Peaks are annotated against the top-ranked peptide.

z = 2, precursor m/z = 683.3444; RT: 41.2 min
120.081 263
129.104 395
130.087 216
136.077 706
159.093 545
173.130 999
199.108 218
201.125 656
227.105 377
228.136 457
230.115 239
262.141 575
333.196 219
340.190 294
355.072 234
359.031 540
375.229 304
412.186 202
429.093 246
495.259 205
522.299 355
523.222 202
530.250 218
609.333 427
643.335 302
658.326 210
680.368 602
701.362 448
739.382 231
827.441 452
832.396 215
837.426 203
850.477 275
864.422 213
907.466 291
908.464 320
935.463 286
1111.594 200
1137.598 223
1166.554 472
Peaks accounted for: 262.141 = y2 +DK, 375.229 = y3 +I, 522.299 = y4 +F, 609.333 = y5 +S, 680.368 = y6 +A, 827.441 = y7 +F, 129.104 = y1-H2O, 130.087 = y1-NH3, 1166.554 = y10-NH3, 120.081 = F immonium
Shortlist:
1. S[-18.0106]LNNQFASFIDK - weak

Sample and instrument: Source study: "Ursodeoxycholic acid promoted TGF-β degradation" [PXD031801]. Sample: Mus musculus. Experimental condition: strain: HEK293T; material: immunoprecipitate from cells. Protein digestion was performed with trypsin. The mass spectrometer used was Orbitrap Fusion Lumos, with HCD as the fragmentation method.